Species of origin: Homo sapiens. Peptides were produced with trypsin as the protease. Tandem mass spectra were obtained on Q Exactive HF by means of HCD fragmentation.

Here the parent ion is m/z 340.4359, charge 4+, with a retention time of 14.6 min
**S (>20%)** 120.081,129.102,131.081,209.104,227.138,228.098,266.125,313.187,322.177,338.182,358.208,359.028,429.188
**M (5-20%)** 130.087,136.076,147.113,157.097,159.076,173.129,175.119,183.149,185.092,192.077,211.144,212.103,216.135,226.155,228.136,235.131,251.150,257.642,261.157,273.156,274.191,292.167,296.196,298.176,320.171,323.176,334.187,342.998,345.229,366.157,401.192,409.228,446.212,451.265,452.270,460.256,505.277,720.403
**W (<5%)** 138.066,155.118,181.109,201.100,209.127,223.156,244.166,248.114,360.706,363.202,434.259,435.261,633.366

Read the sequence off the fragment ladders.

Precursor m/z 340.4359, charge 4+, neutral mass 1357.714 Da.

Take water plus a proton (19.018) as the start and read the y series from the C-terminus:
y1 147.113: +128.095 = K
y2 261.157: +114.044 = N
y3 358.208: +97.051 = P
y4 505.277: +147.069 = F
y5 633.366: +128.089 = K
y6 720.403: +87.037 = S
MH+ minus the last y ion: 638.32 = an unassigned stretch

b ions, from the N-terminus, starting at a proton (1.007):
b2 209.104: +208.097 = a gap that may be A + H (this step gives no order)
b3 266.125: +57.021 = G
b4 429.188: +163.063 = Y

Given the precursor mass, the b ion at 429.188 and the y ion at 720.403 break bonds that are 210.14 apart: a gap that may be L/I + P (this step gives no order)

Together the steps give [208.097]GY[210.14]SKFPNK, with each open stretch written as its mass.

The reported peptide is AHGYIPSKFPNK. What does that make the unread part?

208.097: AH, 208.096 by calculation
210.14: IP, 210.137 by calculation
Its calculated mass is 1357.714 Da, and the precursor gives 1357.714.

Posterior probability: 0.99
Peak identities:
y1-H2O 129.102
b3 266.125
internal-PSK 313.187
b2 209.104
imm F 120.081
y3 358.208
b4 429.188
y2++ 131.081
a4 401.192
y7++ 409.228
internal-IPS 298.176
imm Y 136.076
y6 720.403
y4 505.277
y1 147.113
y1-NH3 130.087
y7+++ 273.156
y2 261.157
internal-PSKF 460.256
y6++ 360.706
b3-H2O 248.114
y5 633.366
internal-SKF 363.202
a2 181.109